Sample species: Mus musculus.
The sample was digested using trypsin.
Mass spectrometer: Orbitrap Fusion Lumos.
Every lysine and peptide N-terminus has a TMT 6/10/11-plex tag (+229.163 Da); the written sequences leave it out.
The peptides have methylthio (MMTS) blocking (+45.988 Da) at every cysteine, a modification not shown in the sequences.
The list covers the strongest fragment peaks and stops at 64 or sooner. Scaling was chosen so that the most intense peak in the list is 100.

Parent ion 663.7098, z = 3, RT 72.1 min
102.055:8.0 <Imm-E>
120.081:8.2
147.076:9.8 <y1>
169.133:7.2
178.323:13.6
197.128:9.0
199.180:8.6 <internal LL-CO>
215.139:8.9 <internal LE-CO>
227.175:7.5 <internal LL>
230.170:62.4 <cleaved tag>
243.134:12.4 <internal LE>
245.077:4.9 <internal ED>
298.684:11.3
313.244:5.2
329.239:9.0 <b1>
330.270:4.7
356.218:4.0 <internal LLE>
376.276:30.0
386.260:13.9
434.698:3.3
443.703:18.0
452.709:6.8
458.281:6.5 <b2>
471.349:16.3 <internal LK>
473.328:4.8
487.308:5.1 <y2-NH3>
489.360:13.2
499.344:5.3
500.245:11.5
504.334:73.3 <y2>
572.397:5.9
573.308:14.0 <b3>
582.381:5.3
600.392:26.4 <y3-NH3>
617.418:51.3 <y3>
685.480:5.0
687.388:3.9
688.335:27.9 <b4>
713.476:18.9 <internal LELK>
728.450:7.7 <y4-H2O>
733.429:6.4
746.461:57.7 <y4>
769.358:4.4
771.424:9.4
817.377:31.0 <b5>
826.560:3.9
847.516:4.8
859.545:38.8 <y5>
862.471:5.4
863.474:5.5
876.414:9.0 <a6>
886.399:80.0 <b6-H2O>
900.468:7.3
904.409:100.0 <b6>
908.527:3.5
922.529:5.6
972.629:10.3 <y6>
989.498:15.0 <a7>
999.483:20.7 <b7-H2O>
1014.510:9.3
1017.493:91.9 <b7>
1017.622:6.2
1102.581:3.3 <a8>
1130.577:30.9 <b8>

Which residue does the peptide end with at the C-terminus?
Glutamine, symbol Q.

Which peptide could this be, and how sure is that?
{"VEDDESLLLELKQ": 0.99}

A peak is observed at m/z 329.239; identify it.
Ion: b1. m/z: 329.239. Corresponds to the first residue (V), charge 1+.

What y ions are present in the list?
y1, y2, y3, y4, y5 and y6.

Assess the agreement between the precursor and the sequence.
Theoretical m/z = 663.7101, thus error = -0.4 ppm.

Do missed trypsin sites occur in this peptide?
The missed-cleavage count is 1, with no cut after K12.